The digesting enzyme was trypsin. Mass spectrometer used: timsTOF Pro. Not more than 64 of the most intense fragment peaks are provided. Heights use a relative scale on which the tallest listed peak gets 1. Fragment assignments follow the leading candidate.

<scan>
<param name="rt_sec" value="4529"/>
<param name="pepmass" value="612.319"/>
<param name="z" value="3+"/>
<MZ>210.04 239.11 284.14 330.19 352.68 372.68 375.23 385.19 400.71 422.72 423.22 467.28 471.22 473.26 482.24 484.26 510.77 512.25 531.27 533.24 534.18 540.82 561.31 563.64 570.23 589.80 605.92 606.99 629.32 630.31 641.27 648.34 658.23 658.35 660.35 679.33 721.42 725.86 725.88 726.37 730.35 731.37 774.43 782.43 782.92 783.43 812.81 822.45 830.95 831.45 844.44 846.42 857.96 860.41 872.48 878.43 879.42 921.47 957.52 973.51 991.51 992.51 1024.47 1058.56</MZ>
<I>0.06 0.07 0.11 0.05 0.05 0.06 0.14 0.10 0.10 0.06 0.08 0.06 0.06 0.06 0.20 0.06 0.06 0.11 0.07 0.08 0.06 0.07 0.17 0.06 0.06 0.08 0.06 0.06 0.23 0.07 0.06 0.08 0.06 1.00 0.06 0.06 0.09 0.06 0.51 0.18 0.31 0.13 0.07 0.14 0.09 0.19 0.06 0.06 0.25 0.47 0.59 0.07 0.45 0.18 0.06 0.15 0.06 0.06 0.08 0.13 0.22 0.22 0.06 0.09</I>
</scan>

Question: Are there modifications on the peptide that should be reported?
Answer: Yes, specifically propionamide on C1.

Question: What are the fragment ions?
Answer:
| m/z | ion |
|---|---|
| 385.19 | b3 |
| 482.24 | b4 |
| 484.26 | y12 3+ |
| 629.32 | y5 |
| 721.42 | int(PRPWAL) |
| 725.88 | y12 2+ |
| 730.35 | y6 |
| 782.43 | y13 2+ |
| 822.45 | y14-NH3 2+ |
| 830.95 | y14 2+ |
| 831.45 | y14 2+ 13C |
| 921.47 | b7 |
| 992.51 | b8 |

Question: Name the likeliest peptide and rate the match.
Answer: C[Propionamide]PLPRPWALTFSYGR (98%)
Further peaks fit a co-eluting peptide: YKEQVETLWPWIDK/3 at m/z 612.32, with y3 375.23, y4 561.31, b5 648.34, y5 658.35, y6 844.44, b7 878.43, y7 957.52, b8 991.51, y8 1058.56